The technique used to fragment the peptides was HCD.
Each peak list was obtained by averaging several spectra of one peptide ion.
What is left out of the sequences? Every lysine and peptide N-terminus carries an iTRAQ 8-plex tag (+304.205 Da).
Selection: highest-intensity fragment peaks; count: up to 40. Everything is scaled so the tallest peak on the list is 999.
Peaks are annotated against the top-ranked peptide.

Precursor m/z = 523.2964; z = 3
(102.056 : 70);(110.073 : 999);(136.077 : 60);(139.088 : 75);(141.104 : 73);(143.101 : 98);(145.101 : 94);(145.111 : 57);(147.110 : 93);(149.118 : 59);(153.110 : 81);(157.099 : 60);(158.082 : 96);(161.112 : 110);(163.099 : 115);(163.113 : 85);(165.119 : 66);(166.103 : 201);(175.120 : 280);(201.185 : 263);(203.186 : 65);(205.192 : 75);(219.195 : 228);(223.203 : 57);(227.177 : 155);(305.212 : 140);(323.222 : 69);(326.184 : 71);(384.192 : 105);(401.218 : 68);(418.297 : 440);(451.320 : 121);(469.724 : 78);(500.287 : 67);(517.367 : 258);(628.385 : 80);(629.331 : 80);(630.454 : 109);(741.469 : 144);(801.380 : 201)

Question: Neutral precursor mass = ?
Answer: (m/z − 1.00728) × 3 = 1566.867 Da.

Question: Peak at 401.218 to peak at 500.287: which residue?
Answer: The difference is 99.069, which corresponds to valine (V), residue mass 99.068.

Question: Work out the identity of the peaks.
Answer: 175.120 is y1 +R, 401.218 is y3 +PE, 500.287 is y4 +V, 629.331 is y5 +E, 801.380 is y7 +GD, 469.724 is y8++ +H, 418.297 is b1 +L, 517.367 is b2 +V, 630.454 is b3 +L, 384.192 is y3-NH3, 102.056 is imm(E), 110.073 is imm(H), 305.212 is cleaved tag

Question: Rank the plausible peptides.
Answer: LVLHGDEVPER
Confidence: 99%

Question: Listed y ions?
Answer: y1, y3, y4, y5, y7 and y8.

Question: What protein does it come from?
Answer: Glutathione S-transferase YfcF (yfcF, P77544), residues 178 to 188.

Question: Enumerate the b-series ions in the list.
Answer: b1, b2 and b3.

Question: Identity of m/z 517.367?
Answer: The ion b2 accounts for m/z 517.367: the first 2 residues (LV), charge 1+.